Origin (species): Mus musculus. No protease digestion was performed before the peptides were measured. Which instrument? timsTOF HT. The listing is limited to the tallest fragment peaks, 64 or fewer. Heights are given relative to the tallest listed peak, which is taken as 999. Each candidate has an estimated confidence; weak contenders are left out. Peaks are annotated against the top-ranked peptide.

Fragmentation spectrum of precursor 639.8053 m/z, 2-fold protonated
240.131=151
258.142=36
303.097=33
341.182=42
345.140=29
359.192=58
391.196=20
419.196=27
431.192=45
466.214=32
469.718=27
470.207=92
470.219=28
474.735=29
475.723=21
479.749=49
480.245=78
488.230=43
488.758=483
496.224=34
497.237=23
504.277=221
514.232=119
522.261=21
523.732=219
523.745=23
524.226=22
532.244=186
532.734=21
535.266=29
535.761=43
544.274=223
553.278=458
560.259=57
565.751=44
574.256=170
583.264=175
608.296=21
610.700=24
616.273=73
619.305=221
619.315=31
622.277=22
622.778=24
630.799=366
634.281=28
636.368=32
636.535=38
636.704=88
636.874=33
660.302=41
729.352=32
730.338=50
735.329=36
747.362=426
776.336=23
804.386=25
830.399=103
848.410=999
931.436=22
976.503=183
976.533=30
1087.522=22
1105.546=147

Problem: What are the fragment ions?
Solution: 504.277 [y4]; 619.305 [y5 +D]; 747.362 [y6 +Q]; 848.410 [y7 +T]; 976.503 [y8 +K]; 488.758 [y8^2+]; 1105.546 [y9 +E]; 553.278 [y9^2+]; 303.097 [b2 +(ac)-ME]; 431.192 [b3 +K]; 532.244 [b4 +T]; 660.302 [b5 +Q]; 931.436 [b7 +DR]; 466.214 [b7^2+]; 523.732 [b8^2+ +D]; 574.256 [b9^2+ +T]; 729.352 [y6-H2O]; 730.338 [y6-NH3]; 830.399 [y7-H2O]; 479.749 [y8-H2O^2+]; 480.245 [y8-NH3^2+]; 544.274 [y9-H2O^2+]; 514.232 [b4-H2O]; 630.799 [parent-H2O^2+]; 341.182 [internal EKT-H2O]; 345.140 [internal TQD]; 359.192 [internal EKT]

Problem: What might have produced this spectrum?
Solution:
1) (ac)-MEKTQDRDTL, 0.99

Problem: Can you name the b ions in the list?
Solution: b2, b3, b4, b5, b7, b8 and b9.

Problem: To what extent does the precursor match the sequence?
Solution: The calculated m/z is 639.8034, so the error is +3.0 ppm.

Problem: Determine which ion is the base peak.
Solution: The ion y7 gives the peak at m/z 848.410; it corresponds to the last 7 residues (TQDRDTL), charge 1+.